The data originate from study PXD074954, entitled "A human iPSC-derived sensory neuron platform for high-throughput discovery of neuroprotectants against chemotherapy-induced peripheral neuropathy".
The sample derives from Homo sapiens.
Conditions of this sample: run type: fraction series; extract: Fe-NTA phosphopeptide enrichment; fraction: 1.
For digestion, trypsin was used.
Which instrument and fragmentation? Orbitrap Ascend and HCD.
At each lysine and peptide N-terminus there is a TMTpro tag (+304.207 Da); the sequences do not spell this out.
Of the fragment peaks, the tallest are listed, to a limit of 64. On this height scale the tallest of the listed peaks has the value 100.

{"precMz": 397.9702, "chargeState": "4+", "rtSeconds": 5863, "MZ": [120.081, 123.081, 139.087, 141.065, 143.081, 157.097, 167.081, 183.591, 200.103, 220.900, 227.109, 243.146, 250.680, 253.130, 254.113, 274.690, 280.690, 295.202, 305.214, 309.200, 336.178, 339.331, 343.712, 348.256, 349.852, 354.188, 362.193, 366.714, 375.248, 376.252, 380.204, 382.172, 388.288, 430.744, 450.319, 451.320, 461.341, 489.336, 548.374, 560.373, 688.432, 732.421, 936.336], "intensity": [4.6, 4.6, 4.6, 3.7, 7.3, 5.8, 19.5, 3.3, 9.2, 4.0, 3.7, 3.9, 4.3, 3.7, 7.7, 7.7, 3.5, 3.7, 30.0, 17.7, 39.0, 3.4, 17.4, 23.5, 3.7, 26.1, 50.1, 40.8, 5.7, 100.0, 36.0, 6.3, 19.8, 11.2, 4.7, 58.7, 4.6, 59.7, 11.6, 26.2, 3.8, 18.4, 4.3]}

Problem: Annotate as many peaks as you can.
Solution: 143.081 [internal AA], 200.103 [internal AAG], 274.690 [y2++], 305.214 [tag ion], 309.200 [y3-H3PO4++], 348.256 [a1], 366.714 [y4-H3PO4++], 376.252 [b1], 430.744 [y6-H3PO4++], 451.320 [y1], 461.341 [a2], 489.336 [b2], 548.374 [y2], 560.373 [b3], 688.432 [b5], 732.421 [y4-H3PO4]

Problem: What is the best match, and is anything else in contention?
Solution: ALAAGADS[Phospho]PK (0.99)

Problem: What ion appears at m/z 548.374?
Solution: Assignment for m/z 548.374: y2, i.e. the last 2 residues (PK), charge 1+.